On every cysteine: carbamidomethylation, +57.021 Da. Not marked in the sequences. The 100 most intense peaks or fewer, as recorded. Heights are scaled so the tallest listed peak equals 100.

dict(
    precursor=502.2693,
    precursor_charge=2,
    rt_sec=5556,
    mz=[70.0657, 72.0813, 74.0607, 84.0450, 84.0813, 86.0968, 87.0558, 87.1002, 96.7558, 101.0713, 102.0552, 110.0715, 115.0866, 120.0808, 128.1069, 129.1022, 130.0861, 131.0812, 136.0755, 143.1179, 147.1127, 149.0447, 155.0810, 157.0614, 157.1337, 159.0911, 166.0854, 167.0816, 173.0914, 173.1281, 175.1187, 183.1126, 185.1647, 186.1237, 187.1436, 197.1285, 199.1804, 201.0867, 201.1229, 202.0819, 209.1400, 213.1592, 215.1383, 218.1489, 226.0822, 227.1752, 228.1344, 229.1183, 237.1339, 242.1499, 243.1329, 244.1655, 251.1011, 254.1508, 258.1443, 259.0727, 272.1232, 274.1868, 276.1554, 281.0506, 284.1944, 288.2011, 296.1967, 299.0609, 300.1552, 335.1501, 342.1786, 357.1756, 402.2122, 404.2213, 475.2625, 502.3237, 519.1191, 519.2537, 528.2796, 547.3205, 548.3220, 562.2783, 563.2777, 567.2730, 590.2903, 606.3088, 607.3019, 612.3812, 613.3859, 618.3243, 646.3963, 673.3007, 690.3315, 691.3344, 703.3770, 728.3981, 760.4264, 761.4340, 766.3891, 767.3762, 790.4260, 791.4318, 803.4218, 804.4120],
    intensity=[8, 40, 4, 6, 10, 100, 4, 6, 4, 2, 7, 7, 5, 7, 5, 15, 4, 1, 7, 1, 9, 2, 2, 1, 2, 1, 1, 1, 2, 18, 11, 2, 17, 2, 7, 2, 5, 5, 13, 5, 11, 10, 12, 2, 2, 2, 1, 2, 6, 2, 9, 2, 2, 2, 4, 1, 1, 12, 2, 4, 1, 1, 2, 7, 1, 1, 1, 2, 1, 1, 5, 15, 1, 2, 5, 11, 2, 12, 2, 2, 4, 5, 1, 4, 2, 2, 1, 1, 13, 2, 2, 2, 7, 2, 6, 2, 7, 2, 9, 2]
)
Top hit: VTIQNLCR
Confidence: 0.99
Other candidates: none
Precursor error: -4.0 ppm; Matched intensity: 42%; Protein match: TRAF3-interacting protein 1 C-terminal domain-containing protein (TRIADDRAFT_63695, B3RMC2); Position in protein: 364-371
Matched peaks: 72.0813 -> Imm-V, 74.0607 -> Imm-T, 84.0450 -> Imm-Q-NH3, 86.0968 -> Imm-L/I, 87.0558 -> Imm-N, 87.1002 -> Imm-L/I isotope, 101.0713 -> Imm-Q, 173.1281 -> a2, 175.1187 -> y1, 183.1126 -> b2-H2O, 201.1229 -> b2, 296.1967 -> b3-H2O, 335.1501 -> y2, 402.2122 -> y6 2+, 562.2783 -> y4, 563.2777 -> y4 isotope, 673.3007 -> y5-NH3, 690.3315 -> y5, 691.3344 -> y5 isotope, 803.4218 -> y6

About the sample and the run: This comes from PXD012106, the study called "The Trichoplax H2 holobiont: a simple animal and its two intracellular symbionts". The biological material was derived from Trichoplax sp. H2. The sample: material: whole animals. The protease used was trypsin. Instrument: Q Exactive; fragmentation: HCD.